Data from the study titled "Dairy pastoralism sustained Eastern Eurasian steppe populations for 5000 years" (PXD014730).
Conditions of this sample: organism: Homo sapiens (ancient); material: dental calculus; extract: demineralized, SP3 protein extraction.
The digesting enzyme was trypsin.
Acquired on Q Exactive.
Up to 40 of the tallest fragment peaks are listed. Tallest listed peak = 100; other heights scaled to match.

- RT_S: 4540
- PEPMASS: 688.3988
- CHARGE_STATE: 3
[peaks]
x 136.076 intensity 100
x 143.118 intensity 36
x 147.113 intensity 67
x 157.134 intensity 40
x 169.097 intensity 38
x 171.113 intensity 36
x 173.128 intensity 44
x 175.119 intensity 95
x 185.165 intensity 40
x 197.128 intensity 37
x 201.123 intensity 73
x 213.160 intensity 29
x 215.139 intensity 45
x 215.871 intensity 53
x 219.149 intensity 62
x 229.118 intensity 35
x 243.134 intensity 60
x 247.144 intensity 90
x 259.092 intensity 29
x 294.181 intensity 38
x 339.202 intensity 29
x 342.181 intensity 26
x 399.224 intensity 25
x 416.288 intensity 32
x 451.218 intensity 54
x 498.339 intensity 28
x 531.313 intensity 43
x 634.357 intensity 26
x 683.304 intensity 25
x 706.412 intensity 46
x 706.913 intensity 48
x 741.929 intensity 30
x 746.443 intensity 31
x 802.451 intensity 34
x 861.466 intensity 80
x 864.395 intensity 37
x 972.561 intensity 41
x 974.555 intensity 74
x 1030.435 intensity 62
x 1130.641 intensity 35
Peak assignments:
147.113,y1 +K
416.288,y4 +GVI
531.313,y5 +D
746.443,y7 +SK
861.466,y8 +D
974.555,y9 +I
1130.641,y11 +GV
706.412,y14^2+ +PAL
741.929,y15^2+ +A
339.202,b3 +QPI
451.218,b4-NH3
634.357,b6-H2O
802.451,b8-H2O
706.913,y14^2+ M+1
Proposed peptide: QPIELAPALGVIDSKDGVIK
Estimated probability: 99%
Also possible: nothing close
Modified residues: none; Calculated monoisotopic mass: 2062.1674 Da; Observed mass: 2062.175 Da; Residues the ladder does not order: Q1-I3, E4-L5, P7-L9, G10-V11, S14-K15, G17-I19